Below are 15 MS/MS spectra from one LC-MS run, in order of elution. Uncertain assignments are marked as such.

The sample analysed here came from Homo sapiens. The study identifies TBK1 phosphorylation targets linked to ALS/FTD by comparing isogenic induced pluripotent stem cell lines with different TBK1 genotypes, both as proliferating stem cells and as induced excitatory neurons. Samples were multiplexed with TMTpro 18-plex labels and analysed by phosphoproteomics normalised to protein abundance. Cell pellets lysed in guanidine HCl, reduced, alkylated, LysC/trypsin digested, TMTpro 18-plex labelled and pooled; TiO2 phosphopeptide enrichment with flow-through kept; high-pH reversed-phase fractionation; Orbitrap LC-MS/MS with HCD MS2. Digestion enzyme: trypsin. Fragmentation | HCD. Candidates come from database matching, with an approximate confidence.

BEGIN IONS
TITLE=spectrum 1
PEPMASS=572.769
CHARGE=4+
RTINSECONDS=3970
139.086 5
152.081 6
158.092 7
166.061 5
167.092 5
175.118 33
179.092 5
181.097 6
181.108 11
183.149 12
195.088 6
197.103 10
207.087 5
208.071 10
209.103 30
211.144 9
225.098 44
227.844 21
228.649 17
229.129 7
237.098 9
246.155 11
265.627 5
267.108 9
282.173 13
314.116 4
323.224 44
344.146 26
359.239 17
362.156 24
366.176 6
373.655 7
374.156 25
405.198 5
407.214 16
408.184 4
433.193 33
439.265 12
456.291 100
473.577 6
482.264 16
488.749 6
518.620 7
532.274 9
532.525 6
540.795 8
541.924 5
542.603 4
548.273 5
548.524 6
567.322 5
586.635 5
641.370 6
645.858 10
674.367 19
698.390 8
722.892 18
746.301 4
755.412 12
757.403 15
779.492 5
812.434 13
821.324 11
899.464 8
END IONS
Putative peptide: (tmtpro)-S(ph)HHAPM(ox)SPGSSGGGGQPLAR
ID confidence: possible
Lower-ranked matches: (tmtpro)-SHHAPM(ox)S(ph)PGSSGGGGQPLAR [unlikely]; (tmtpro)-SHHAPM(ox)SPGS(ph)SGGGGQPLAR [unlikely]
Too few site-determining ions to place the modification firmly.
Taxon: Homo sapiens
Fragment ions under the best match: 456.29 is y4, 175.12 is y1, 228.65 is y4(2+), 359.24 is y3, 812.43 is y9, 755.41 is y8, 439.27 is y4-NH3, 246.16 is y2, 698.39 is y7, 899.46 is y10, 158.09 is y1-NH3, 229.13 is y2-NH3, 641.37 is y6, 548.52 is precursor-H3PO4(4+) iso1, 567.32 is y5-NH3, 548.27 is precursor-H3PO4(4+)

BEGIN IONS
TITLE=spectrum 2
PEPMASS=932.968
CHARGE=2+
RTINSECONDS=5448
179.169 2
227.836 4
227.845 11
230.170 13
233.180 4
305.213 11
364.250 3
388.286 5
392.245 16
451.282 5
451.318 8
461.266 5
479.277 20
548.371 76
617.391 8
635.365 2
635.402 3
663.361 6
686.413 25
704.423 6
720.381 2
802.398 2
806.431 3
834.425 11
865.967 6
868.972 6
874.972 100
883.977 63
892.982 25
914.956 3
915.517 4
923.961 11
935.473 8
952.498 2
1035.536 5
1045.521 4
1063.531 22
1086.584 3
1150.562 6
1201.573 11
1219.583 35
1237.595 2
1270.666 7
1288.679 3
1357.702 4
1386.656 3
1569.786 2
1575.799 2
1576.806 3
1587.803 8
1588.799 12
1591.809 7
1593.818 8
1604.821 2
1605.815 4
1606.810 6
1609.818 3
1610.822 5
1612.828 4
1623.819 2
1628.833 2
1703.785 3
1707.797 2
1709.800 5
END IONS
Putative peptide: (tmtpro)-SSPSGNTQSS(ph)PK(tmtpro)
ID confidence: probable
Matched intensity: 52%; Taxon: Homo sapiens; Residues whose order the peaks leave open: P3-S4
Fragment ions: 548.37 is y2, 883.98 is precursor-H3PO4(2+), 1219.58 is b10-H3PO4, 1063.53 is b8, 479.28 is b2, 392.25 is b1, 305.21 is tag ion, 834.43 is b6, 923.96 is precursor-H2O(2+), 451.32 is y1, 617.39 is y3-H3PO4, 935.47 is b7, 663.36 is b4, 704.42 is y4-H3PO4, 1150.56 is b9, 451.28 is a2, 461.27 is b2-H2O, 1035.54 is a8, 1045.52 is b8-H2O, 364.25 is a1, 1288.68 is y10-H3PO4, 1386.66 is y10, 806.43 is a6, 720.38 is b5, 802.40 is y4, 635.37 is a4

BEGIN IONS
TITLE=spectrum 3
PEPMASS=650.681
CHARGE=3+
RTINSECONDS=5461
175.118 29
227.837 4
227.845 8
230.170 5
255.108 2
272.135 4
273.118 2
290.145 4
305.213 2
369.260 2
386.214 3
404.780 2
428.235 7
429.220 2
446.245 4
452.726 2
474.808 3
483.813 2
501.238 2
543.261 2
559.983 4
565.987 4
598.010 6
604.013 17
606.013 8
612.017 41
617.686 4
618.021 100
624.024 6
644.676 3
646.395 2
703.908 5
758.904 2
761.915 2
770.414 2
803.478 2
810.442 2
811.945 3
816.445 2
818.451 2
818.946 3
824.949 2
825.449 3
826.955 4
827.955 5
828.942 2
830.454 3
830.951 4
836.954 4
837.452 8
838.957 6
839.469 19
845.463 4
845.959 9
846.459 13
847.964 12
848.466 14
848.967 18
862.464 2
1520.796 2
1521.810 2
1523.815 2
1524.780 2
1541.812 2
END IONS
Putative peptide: (tmtpro)-K(tmtpro)AAS(ph)LTEDRDR
ID confidence: probable
Lower-ranked matches: (tmtpro)-K(tmtpro)AASLT(ph)EDRDR [unlikely]
Too few site-determining ions to place the modification firmly.
Matched intensity: 44%; Taxon: Homo sapiens; Residues whose order the peaks leave open: A3-S4, L5-D8
Fragment ions under the best match: 618.02 is precursor-H3PO4(3+), 175.12 is y1, 839.47 is b10-H3PO4(2+), 428.24 is y3-H2O, 703.91 is b8-H3PO4(2+), 272.14 is y2-H2O, 830.95 is b9(2+), 290.15 is y2, 446.25 is y3, 644.68 is precursor-H2O(3+), 474.81 is b4-H3PO4(2+), 543.26 is y4-H2O, 305.21 is tag ion, 369.26 is b1(2+), 429.22 is y3-NH3, 452.73 is y7(2+), 404.78 is b2(2+), 646.40 is b7-H3PO4(2+), 273.12 is y2-NH3

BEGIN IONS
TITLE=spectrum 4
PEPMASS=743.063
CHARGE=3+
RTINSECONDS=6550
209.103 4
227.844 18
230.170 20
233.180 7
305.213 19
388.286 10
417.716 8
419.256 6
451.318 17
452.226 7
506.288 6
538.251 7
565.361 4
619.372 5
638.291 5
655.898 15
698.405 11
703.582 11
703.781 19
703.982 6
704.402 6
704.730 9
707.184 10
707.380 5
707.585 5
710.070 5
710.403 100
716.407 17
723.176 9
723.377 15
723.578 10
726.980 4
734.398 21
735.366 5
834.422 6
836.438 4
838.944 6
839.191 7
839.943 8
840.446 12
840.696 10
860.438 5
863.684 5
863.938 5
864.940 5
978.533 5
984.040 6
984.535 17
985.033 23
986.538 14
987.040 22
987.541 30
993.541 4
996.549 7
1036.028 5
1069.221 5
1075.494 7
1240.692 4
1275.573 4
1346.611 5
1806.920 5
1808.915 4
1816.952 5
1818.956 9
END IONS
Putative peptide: (tmtpro)-NSLDGS(ph)QEEK(tmtpro)K(tmtpro)
ID confidence: confident
Matched intensity: 31%; Taxon: Homo sapiens; Residues whose order the peaks leave open: G5-K10
Fragment ions: 710.40 is precursor-H3PO4(3+), 734.40 is b4, 305.21 is tag ion, 451.32 is y1, 840.45 is b10-H3PO4(2+) iso1, 698.41 is y7-H3PO4(2+), 839.94 is b10-H3PO4(2+), 419.26 is b1, 506.29 is b2, 860.44 is b6-H3PO4, 619.37 is b3, 1808.92 is y10

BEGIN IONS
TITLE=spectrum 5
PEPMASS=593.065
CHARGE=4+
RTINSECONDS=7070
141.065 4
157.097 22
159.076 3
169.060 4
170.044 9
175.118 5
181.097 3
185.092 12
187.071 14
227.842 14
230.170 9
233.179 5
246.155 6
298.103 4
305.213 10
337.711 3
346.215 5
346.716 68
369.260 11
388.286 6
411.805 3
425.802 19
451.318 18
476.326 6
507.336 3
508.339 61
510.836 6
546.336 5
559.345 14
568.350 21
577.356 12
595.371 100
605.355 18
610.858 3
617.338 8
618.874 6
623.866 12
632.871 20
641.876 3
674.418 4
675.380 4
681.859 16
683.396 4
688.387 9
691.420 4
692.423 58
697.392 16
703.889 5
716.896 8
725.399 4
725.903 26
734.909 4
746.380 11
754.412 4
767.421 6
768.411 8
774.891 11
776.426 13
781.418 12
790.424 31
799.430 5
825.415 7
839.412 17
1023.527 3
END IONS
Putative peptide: (tmtpro)-K(tmtpro)LTS(ph)DEEGEPSGK(tmtpro)
ID confidence: probable
Matched intensity: 72%; Taxon: Homo sapiens; Residues whose order the peaks leave open: S4-D5
Fragment ions: 595.37 is y3, 346.72 is y4(2+), 508.34 is y2, 692.42 is y4, 790.42 is b9-H3PO4(2+), 725.90 is b8-H3PO4(2+), 157.10 is internal PS-CO, 568.35 is b5-H3PO4(2+), 632.87 is b6-H3PO4(2+), 425.80 is b2(2+), 451.32 is y1, 839.41 is b9(2+), 681.86 is b6(2+), 697.39 is b7-H3PO4(2+), 187.07 is internal EG, 185.09 is internal PS, 577.36 is y3-H2O, 774.89 is b8(2+), 369.26 is b1(2+), 746.38 is b7(2+), 305.21 is tag ion, 617.34 is b5(2+), 510.84 is b4-H3PO4(2+), 476.33 is b3(2+), 169.06 is internal EG-H2O, 674.42 is y4-H2O, 337.71 is y4-H2O(2+), 159.08 is internal EG-CO

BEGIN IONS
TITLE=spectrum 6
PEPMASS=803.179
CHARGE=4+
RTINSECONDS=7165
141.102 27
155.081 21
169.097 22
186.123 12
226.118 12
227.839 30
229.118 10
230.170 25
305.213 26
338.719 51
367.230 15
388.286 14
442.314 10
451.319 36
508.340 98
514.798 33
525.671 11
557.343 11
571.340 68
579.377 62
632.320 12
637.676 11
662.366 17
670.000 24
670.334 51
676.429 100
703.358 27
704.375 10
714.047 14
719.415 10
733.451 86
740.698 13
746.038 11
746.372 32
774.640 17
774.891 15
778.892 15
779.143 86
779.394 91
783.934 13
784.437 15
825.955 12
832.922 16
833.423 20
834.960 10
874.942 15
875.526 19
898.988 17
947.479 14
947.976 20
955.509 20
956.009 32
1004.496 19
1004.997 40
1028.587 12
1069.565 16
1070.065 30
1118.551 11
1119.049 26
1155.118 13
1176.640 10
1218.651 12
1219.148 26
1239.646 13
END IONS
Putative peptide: (tmtpro)-RRVENS(ph)IPAAGETQNVEVAAGPAGK(tmtpro)
ID confidence: confident
Matched intensity: 69%; Taxon: Homo sapiens; Residues whose order the peaks leave open: R1-I7, P8-A9, A10-E12, T13-Q14, V16-E17
Fragment ions: 676.43 is y4, 508.34 is y2, 733.45 is y5, 571.34 is b7-H3PO4(2+), 579.38 is y3, 670.33 is b15(3+) iso1, 338.72 is y4(2+), 1005.00 is b15(2+) iso1, 451.32 is y1, 514.80 is b6-H3PO4(2+), 956.01 is b15-H3PO4(2+) iso1, 1070.07 is b17-H3PO4(2+) iso1, 141.10 is internal PA-CO, 1219.15 is b21-H3PO4(2+) iso1, 1119.05 is b17(2+) iso1, 305.21 is tag ion, 670.00 is b15(3+), 169.10 is internal PA, 155.08 is internal GP, 833.42 is b12(2+) iso1, 947.98 is b14(2+) iso1, 955.51 is b15-H3PO4(2+), 875.53 is y7, 1004.50 is b15(2+), 1069.57 is b17-H3PO4(2+), 832.92 is b12(2+), 874.94 is b13-NH3(2+), 367.23 is y5(2+), 784.44 is b12-H3PO4(2+) iso1, 947.48 is b14(2+), 783.93 is b12-H3PO4(2+), 1239.65 is b7, 226.12 is internal AGP, 1028.59 is b6-H3PO4, 1218.65 is b21-H3PO4(2+), 1118.55 is b17(2+), 746.04 is b17(3+), 229.12 is internal VE, 719.42 is b11-H3PO4(2+), 704.38 is b9(2+)

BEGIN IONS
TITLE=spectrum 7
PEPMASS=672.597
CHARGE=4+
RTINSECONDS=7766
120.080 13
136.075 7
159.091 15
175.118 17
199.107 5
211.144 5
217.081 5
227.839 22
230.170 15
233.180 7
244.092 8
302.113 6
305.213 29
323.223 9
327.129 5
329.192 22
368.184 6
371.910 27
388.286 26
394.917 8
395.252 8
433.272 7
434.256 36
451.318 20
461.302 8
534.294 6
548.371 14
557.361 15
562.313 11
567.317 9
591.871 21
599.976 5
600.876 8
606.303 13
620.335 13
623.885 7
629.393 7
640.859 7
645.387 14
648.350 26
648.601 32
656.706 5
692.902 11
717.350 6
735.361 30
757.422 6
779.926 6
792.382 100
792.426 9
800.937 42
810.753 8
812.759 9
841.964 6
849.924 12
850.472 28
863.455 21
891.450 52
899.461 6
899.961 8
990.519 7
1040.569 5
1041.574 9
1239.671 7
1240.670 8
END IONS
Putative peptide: (tmtpro)-EWNGVVSESDS(ph)PVK(tmtpro)RPGR
ID confidence: probable
Matched intensity: 35%; Taxon: Homo sapiens; Residues whose order the peaks leave open: N3-V5, S7-D10, P12-R15, P16-G17
Fragment ions: 800.94 is y12-H3PO4(2+), 434.26 is b1, 305.21 is tag ion, 850.47 is y13-H3PO4(2+), 371.91 is y7(3+), 329.19 is y3, 591.87 is y8-H3PO4(2+), 175.12 is y1, 557.36 is y7(2+), 159.09 is imm W, 620.34 is b2, 849.92 is y12(2+), 692.90 is y10-H3PO4(2+), 899.96 is y13(2+) iso1, 640.86 is y8(2+), 757.42 is y11-H3PO4(2+), 899.46 is y13(2+), 717.35 is b3-NH3, 599.98 is y13(3+)

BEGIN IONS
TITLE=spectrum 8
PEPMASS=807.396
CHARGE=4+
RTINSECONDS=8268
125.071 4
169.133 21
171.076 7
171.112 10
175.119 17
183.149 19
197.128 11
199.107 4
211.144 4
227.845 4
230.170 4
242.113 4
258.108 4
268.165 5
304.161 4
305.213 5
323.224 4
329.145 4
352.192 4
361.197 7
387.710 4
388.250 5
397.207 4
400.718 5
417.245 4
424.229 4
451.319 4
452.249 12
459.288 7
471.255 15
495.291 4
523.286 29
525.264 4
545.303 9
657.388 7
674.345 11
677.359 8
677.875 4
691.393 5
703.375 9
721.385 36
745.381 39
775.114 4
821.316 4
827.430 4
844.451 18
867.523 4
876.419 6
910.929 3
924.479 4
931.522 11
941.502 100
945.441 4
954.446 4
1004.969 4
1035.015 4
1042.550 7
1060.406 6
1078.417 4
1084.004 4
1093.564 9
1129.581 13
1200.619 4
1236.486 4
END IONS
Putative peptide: (tmtpro)-M(ox)APTPIPTRS(ph)PSDSSTASTPVAEQIER
ID confidence: probable
Lower-ranked matches: (tmtpro)-M(ox)APTPIPT(ph)RSPSDSSTASTPVAEQIER [unlikely]
Too few site-determining ions to place the modification firmly.
Matched intensity: 81%; Taxon: Homo sapiens; Residues whose order the peaks leave open: P3-T4, P5-I6, P7-D13, S14-T16
Fragment ions under the best match: 941.50 is y8, 745.38 is y6, 721.39 is b4, 523.29 is b2, 169.13 is internal PV-CO, 183.15 is internal PI-CO, 844.45 is y7, 175.12 is y1, 471.26 is y8(2+), 1129.58 is y10, 452.25 is b1, 674.35 is y5, 197.13 is internal PV, 931.52 is b6, 171.11 is internal VA, 703.38 is b4-H2O, 545.30 is y4, 459.29 is b2-CH4SO, 657.39 is b4-CH4SO, 1042.55 is y9, 876.42 is b13(2+), 268.17 is internal PVA, 305.21 is tag ion, 329.15 is internal AEQ, 954.45 is b15-H2O(2+), 1084.00 is b18-H2O(2+), 1004.97 is b16-H2O(2+), 924.48 is y8-NH3, 827.43 is y7-NH3, 1200.62 is y11, 677.88 is b10-H3PO4(2+), 304.16 is y2, 199.11 is internal PT, 397.21 is internal PVAE, 867.52 is b6-CH4SO, 525.26 is internal PVAEQ, 211.14 is internal PI, 495.29 is a2, 258.11 is internal EQ, 417.25 is y3, 910.93 is b14-H2O(2+)

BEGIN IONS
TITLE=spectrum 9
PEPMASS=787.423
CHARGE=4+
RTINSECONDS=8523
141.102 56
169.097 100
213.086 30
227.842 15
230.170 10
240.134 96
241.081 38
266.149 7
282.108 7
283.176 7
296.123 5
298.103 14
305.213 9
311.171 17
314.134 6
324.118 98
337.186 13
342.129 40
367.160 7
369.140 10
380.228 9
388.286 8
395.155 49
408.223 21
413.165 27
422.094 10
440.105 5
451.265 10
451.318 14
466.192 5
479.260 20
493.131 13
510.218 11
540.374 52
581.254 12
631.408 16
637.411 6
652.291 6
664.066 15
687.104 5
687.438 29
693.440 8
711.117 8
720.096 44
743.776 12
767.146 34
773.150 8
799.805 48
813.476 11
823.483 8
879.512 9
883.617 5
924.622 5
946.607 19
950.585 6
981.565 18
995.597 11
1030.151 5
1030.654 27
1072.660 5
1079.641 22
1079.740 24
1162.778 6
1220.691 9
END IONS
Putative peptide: (ac)-S(ph)ETAPAAPAAPAPAEK(tmtpro)T(ph)PVK(tmtpro)K(tmtpro)
ID confidence: confident
Matched intensity: 52%; Taxon: Homo sapiens; Residues whose order the peaks leave open: S1-T3, P5-A6, P8-A9, P11-A12, P13-T17, P18-V19
Fragment ions: 240.13 is internal APA, 540.37 is y4(2+), 799.81 is y14(3+), 720.10 is y11(3+), 342.13 is b3-H3PO4, 241.08 is b2-H3PO4, 1030.65 is y11-H3PO4(2+), 413.17 is b4-H3PO4, 1079.74 is y4, 1079.64 is y11(2+), 408.22 is internal PAAPA, 479.26 is internal PAAPAA, 946.61 is y9-H3PO4(2+), 311.17 is internal APAA, 664.07 is y9(3+), 451.32 is y1, 493.13 is b4-H2O, 337.19 is internal PAAP, 743.78 is y12(3+), 581.25 is b6-H3PO4, 995.60 is y9(2+), 510.22 is b5-H3PO4, 422.09 is b3-H2O, 879.51 is y17(3+), 305.21 is tag ion, 823.48 is y15(3+), 266.15 is internal PAP, 652.29 is b7-H3PO4, 1162.78 is y5-H3PO4, 883.62 is y2, 440.11 is b3

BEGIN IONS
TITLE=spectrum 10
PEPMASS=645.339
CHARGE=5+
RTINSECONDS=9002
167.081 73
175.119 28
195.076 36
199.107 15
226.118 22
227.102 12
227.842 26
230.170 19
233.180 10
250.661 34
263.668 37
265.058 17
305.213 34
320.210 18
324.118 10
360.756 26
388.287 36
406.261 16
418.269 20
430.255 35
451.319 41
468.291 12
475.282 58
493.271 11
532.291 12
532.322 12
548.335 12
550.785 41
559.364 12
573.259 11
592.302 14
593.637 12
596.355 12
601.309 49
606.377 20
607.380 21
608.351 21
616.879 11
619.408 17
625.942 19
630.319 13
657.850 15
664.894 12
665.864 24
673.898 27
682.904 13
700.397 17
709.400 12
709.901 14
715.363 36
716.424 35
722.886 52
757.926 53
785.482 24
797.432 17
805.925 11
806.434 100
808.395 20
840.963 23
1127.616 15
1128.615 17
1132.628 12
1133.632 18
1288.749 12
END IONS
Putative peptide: (tmtpro)-TS(ph)PLK(tmtpro)DNPS(ph)PEPQLDDIK(tmtpro)R
ID confidence: confident
Matched intensity: 36%; Taxon: Homo sapiens; Residues whose order the peaks leave open: P3-K5, P8-S9, L14-D15, I17-K18
Fragment ions: 475.28 is b2-H3PO4, 757.93 is y10(2+), 722.89 is b7(2+), 430.26 is y8(3+), 305.21 is tag ion, 175.12 is y1, 673.90 is b7-H3PO4(2+), 360.76 is y3(2+), 665.86 is b6(2+), 840.96 is y12-H3PO4(2+), 608.35 is b5(2+), 418.27 is y4(2+), 700.40 is y9-H2O(2+), 406.26 is b1, 709.90 is y9(2+) iso1, 532.32 is y6(2+), 1288.75 is y8, 559.36 is b5-H3PO4(2+), 593.64 is y12(3+), 596.36 is y7(2+), 709.40 is y9(2+), 805.93 is b9-H3PO4(2+), 573.26 is b2, 616.88 is b6-H3PO4(2+)

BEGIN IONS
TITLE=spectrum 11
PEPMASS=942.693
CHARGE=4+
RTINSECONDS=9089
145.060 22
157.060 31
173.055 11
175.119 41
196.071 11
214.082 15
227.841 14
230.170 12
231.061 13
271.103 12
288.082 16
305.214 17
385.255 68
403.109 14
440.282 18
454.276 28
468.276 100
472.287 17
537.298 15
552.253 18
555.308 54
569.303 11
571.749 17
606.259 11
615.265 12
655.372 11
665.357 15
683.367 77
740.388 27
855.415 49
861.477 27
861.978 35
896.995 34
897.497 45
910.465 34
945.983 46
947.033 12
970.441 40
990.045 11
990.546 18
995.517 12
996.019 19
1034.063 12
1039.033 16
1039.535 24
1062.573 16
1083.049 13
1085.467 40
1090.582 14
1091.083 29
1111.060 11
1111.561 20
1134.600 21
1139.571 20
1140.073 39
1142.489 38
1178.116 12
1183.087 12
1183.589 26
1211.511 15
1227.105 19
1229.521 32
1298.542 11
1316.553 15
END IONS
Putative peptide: (tmtpro)-YSQGDDDGSSSSGGSSVAGSQSTLFK(tmtpro)DS(ph)PLR
ID confidence: probable
Matched intensity: 84%; Taxon: Homo sapiens; Residues whose order the peaks leave open: G14-S15, G19-D27, P29-L30
Fragment ions: 468.28 is b1, 683.37 is b3, 385.26 is y3, 555.31 is b2, 855.42 is b5, 945.98 is y14(2+), 897.50 is y14-H3PO4(2+) iso1, 175.12 is y1, 970.44 is b6, 1085.47 is b7, 1140.07 is y19(2+) iso1, 1142.49 is b8, 861.98 is y13-H3PO4(2+) iso1, 910.47 is y13(2+), 897.00 is y14-H3PO4(2+), 1229.52 is b9, 1091.08 is y19-H3PO4(2+) iso1, 454.28 is y4-H3PO4, 861.48 is y13-H3PO4(2+), 740.39 is b4, 1183.59 is y20(2+) iso1, 1039.54 is y16(2+) iso1, 145.06 is internal GS, 1139.57 is y19(2+), 1111.56 is y18(2+) iso1, 996.02 is y15(2+) iso1, 990.55 is y16-H3PO4(2+) iso1, 440.28 is a1, 552.25 is y4, 305.21 is tag ion, 288.08 is internal GDD, 1039.03 is y16(2+), 1316.55 is b10, 1211.51 is b9-H2O, 537.30 is b2-H2O, 665.36 is b3-H2O, 1090.58 is y19-H3PO4(2+), 403.11 is internal GDDD, 231.06 is internal DD, 995.52 is y15(2+), 1183.09 is y20(2+), 173.06 is internal GD, 569.30 is y5-H3PO4, 1298.54 is b10-H2O, 655.37 is a3, 1111.06 is y18(2+), 990.05 is y16-H3PO4(2+)

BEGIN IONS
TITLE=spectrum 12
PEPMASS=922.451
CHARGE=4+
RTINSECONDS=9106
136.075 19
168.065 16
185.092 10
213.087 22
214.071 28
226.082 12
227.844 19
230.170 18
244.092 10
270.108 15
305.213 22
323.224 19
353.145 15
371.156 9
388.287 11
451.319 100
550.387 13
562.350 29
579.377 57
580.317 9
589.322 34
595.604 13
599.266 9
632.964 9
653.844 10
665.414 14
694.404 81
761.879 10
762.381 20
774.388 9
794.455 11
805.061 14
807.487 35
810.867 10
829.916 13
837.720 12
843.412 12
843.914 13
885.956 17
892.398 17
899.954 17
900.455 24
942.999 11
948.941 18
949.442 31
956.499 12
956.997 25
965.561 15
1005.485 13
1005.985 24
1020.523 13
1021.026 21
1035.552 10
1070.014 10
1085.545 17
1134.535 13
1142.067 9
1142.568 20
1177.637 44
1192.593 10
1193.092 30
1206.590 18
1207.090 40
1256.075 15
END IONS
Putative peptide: (tmtpro)-NRS(ph)YIDRDSEYLLQENEPDGTLDQK(tmtpro)
ID confidence: possible
Lower-ranked matches: (tmtpro)-NRSYIDRDS(ph)EYLLQENEPDGTLDQK(tmtpro) [possible]
Too few site-determining ions to place the modification firmly.
Taxon: Homo sapiens
Fragment ions under the best match: 451.32 is y1, 694.40 is y3, 579.38 is y2, 1177.64 is y8, 1207.09 is b17-H3PO4(2+) iso1, 807.49 is y4, 589.32 is y8(2+), 949.44 is b12(2+) iso1, 562.35 is y2-NH3, 957.00 is b13-H3PO4(2+) iso1, 1005.99 is b13(2+) iso1, 900.46 is b12-H3PO4(2+) iso1, 305.21 is tag ion, 213.09 is internal PD, 1021.03 is b14-H3PO4(2+) iso1, 1142.57 is y17(2+) iso1, 136.08 is imm Y, 1206.59 is b17-H3PO4(2+), 948.94 is b12(2+), 892.40 is b11(2+), 899.95 is b12-H3PO4(2+), 270.11 is internal PDG, 965.56 is y6, 843.91 is b11-H3PO4(2+) iso1, 1020.52 is b14-H3PO4(2+), 1005.49 is b13(2+), 956.50 is b13-H3PO4(2+), 226.08 is internal EN-H2O, 843.41 is b11-H3PO4(2+), 653.84 is y9(2+), 185.09 is internal PD-CO, 761.88 is b10-H3PO4(2+), 244.09 is internal EN, 1035.55 is b6-H3PO4, 810.87 is b10(2+), 632.96 is b12(3+), 371.16 is internal PDGT, 1142.07 is y17(2+), 599.27 is internal PDGTLD, 580.32 is y8-H2O(2+)

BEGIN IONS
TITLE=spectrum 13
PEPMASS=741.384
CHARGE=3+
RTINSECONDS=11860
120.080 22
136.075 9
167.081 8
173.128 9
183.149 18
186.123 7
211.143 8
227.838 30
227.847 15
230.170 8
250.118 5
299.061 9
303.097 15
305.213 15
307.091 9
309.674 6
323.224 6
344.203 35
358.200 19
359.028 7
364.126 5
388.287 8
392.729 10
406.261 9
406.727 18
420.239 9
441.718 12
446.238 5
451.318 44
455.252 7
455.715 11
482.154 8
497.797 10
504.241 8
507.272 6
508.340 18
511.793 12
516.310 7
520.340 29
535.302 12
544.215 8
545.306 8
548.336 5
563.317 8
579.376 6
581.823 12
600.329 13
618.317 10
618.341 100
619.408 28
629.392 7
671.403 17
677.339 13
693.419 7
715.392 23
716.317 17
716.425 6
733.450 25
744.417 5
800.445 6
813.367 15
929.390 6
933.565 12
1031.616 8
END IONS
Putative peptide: (tmtpro)-TET(ph)PPPLASLNVS(ph)K(tmtpro)
ID confidence: confident
Matched intensity: 40%; Taxon: Homo sapiens; Residues whose order the peaks leave open: P5-V12
Fragment ions: 618.34 is b3-H3PO4, 451.32 is y1, 520.34 is y2-H3PO4, 619.41 is y3-H3PO4, 733.45 is y4-H3PO4, 715.39 is b4-H3PO4, 716.32 is b3, 305.21 is tag ion, 813.37 is b4, 535.30 is b2, 933.57 is y6-H3PO4, 618.32 is y2, 406.26 is b1, 563.32 is internal PPPLAS, 507.27 is y6-H2O(2+)

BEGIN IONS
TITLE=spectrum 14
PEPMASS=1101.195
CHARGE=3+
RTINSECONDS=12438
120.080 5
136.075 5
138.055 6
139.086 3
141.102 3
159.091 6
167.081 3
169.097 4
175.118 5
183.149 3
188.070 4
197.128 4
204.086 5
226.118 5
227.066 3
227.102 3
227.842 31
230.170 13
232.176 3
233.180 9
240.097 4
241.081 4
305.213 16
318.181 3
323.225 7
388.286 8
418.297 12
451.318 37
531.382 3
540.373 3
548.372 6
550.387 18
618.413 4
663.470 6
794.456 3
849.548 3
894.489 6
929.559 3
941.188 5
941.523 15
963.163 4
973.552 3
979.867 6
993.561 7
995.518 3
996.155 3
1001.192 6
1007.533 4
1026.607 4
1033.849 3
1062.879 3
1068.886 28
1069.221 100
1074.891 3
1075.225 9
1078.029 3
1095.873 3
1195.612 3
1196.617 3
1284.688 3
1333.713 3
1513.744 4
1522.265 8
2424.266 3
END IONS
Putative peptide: (tmtpro)-LLSM(ox)EVSDTSDS(ph)EQGTEQDWLVK(tmtpro)
ID confidence: unlikely
Lower-ranked matches: (tmtpro)-LLSM(ox)EVSDTS(ph)DSEQGTEQDWLVK(tmtpro) [unlikely]; (tmtpro)-LLSM(ox)EVSDTSDSEQGT(ph)EQDWLVK(tmtpro) [unlikely]; (tmtpro)-LLSM(ox)EVSDT(ph)SDSEQGTEQDWLVK(tmtpro) [unlikely]
Too few site-determining ions to place the modification firmly.
Taxon: Homo sapiens
Fragment ions under the best match: 451.32 is y1, 550.39 is y2, 305.21 is tag ion, 418.30 is b1, 993.56 is b6, 159.09 is imm W, 894.49 is b5, 663.47 is y3, 618.41 is b3, 1196.62 is b8 iso1, 849.55 is y4, 929.56 is b6-CH4SO, 1195.61 is b8, 531.38 is b2

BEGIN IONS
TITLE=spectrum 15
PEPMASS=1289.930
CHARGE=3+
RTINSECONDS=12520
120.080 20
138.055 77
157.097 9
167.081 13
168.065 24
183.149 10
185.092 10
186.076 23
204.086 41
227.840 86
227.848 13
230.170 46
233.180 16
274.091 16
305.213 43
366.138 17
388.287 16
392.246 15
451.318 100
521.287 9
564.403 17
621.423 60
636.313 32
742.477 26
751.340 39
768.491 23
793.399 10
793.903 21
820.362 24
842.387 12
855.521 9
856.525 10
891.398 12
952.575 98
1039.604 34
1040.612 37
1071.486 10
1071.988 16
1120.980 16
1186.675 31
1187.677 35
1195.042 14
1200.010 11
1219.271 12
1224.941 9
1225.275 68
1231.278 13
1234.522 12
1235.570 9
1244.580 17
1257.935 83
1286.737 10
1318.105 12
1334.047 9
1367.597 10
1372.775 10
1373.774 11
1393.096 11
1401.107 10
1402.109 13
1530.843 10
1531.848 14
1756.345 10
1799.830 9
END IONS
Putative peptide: (tmtpro)-SEDDS(ph)AK(tmtpro)FDS(ph)NEEDSASVFSPSFGLK(tmtpro)
ID confidence: probable
Lower-ranked matches: (tmtpro)-SEDDS(ph)AK(tmtpro)FDSNEEDS(ph)ASVFSPSFGLK(tmtpro) [unlikely]
Too few site-determining ions to place the modification firmly.
Matched intensity: 45%; Taxon: Homo sapiens; Residues whose order the peaks leave open: S5-D9, S10-D14, S15-A16, S17-V18
Fragment ions under the best match: 451.32 is y1, 952.58 is y6, 621.42 is y3, 305.21 is tag ion, 751.34 is b4, 1040.61 is y7 iso1, 1187.68 is y8 iso1, 1039.60 is y7, 636.31 is b3, 1186.68 is y8, 820.36 is b5-H3PO4, 768.49 is y4, 120.08 is imm F, 564.40 is y2, 392.25 is b1, 1531.85 is y12 iso1, 842.39 is b9(2+), 891.40 is b6-H3PO4, 1373.77 is y10 iso1, 793.40 is b9-H3PO4(2+), 1530.84 is y12, 1372.78 is y10, 521.29 is b2, 855.52 is y5